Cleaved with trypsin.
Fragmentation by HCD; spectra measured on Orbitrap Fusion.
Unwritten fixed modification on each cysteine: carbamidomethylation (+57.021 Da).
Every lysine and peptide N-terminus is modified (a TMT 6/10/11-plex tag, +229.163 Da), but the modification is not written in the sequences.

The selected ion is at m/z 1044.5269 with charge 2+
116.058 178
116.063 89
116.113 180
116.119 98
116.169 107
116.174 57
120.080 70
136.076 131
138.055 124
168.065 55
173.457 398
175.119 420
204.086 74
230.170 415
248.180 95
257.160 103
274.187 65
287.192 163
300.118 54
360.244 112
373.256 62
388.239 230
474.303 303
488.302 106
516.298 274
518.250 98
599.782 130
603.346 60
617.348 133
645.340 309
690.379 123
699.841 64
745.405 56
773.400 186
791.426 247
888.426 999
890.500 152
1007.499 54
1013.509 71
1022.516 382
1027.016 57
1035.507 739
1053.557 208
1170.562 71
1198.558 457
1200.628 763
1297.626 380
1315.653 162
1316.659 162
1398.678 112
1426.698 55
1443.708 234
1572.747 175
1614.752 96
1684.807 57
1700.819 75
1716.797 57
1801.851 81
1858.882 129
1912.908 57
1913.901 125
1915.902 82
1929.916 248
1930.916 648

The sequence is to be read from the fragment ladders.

Neutral mass 2087.039 Da (precursor m/z 1044.5269, 2+).

Reading the y ions from the C-terminus, with water plus a proton (19.018) as the start:
y1 175.119: +156.101 = R
y2 274.187: +99.068 = V
y3 373.256: +99.069 = V
y4 474.303: +101.047 = T
y5 603.346: +129.043 = E
y6 690.379: +87.033 = S
y7 791.426: +101.047 = T
y8 890.500: +99.074 = V
y9 1053.557: +163.057 = Y
y10 1200.628: +147.071 = F
y11 1315.653: +115.025 = D
y12 1443.708: +128.055 = Q
y13 1572.747: +129.039 = E
y14 1700.819: +128.072 = Q
y15 1801.851: +101.032 = T
Last y ion to MH+: 286.20 = G with the terminal +229.16

b ladder (N-terminus first), start = proton (1.007):
b1 287.192: +286.185 = G with the terminal +229.16
b2 388.239: +101.047 = T
b3 516.298: +128.059 = Q
b4 645.340: +129.042 = E
b5 773.400: +128.060 = Q
b6 888.426: +115.026 = D
b8 1198.558: +310.132 = possibly F + Y
b9 1297.626: +99.068 = V
b10 1398.678: +101.052 = T
b12 1614.752: +216.074 = possibly D + T, or E + S

For the matched peptide, GTQEQDFYVTSETVVR, the calculated mass is 2087.037 Da.

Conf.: 0.99
Peaks accounted for: F immonium (120.080) | Y immonium (136.076) | y(1) (175.119) | tag ion (230.170) | y(2)-NH3 (257.160) | y(2) (274.187) | b(1) (287.192) | a(2) (360.244) | y(3) (373.256) | b(2) (388.239) | y(4) (474.303) | a(3) (488.302) | b(3) (516.298) | y(5) (603.346) | a(4) (617.348) | b(4) (645.340) | y(6) (690.379) | a(5) (745.405) | b(5) (773.400) | y(7) (791.426) | b(6) (888.426) | y(8) (890.500) | y(9) (1053.557) | a(8) (1170.562) | b(8) (1198.558) | y(10) (1200.628) | b(9) (1297.626) | y(11) (1315.653) | y(11) isotope (1316.659) | b(10) (1398.678) | y(12) (1443.708) | y(13) (1572.747) | b(12) (1614.752) | y(14) (1700.819) | y(15) (1801.851)